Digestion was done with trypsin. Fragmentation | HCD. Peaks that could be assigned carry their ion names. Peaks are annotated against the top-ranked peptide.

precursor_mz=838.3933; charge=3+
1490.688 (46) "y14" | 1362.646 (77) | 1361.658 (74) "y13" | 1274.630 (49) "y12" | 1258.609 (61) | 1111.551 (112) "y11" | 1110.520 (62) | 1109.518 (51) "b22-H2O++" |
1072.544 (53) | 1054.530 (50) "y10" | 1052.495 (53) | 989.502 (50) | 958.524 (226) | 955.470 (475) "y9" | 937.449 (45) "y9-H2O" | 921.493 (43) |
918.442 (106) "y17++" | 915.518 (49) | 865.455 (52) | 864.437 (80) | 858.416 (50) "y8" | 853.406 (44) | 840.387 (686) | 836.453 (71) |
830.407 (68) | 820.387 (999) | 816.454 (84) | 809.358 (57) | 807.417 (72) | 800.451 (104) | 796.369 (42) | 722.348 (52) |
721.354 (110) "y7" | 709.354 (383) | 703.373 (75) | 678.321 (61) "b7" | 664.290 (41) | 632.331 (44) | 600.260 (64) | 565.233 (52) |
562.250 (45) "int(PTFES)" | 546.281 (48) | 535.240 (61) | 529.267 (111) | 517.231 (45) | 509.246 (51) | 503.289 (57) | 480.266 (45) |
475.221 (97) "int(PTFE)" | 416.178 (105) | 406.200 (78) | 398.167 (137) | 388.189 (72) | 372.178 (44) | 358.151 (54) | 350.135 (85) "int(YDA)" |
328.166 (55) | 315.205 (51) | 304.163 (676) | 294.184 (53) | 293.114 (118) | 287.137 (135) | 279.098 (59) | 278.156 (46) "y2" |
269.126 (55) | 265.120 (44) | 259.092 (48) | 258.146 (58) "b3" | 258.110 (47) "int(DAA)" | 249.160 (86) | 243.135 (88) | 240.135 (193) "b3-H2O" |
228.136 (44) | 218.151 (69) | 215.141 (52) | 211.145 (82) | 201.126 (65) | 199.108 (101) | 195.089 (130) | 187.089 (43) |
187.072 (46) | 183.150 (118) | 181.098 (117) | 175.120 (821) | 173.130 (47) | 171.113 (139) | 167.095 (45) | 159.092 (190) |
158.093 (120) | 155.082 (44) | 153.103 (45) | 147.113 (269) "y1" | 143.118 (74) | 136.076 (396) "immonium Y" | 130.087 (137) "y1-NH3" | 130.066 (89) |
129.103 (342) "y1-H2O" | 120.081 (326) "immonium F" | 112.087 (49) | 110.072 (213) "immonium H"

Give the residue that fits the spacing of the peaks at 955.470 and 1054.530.
The separation is 99.060, consistent with valine (V) at residue mass 99.068.

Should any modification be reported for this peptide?
Modifications to report: none.

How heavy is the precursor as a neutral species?
Neutral mass = 3 × (m/z − 1.00728) = 2512.158 Da.

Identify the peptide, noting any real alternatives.
GSIYDAAPTFESYGVPHGSADLMK
ID confidence: 0.98
Also possible: none in contention

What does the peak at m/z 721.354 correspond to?
What appears at m/z 721.354 is y7, namely the last 7 residues (GSADLMK), charge 1+.